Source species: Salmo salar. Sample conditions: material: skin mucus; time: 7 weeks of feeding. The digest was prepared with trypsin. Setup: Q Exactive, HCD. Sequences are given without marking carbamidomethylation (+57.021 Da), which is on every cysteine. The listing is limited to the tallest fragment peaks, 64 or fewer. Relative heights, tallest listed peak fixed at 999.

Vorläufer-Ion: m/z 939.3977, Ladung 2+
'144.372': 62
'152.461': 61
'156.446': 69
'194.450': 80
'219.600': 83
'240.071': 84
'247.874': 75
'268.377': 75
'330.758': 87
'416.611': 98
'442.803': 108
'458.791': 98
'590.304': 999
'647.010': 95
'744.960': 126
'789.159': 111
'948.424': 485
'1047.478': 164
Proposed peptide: SNADQDEAVDQDPNFGR, low
Fragment annotation: y5 (590.304), y8 (948.424), y9 (1047.478)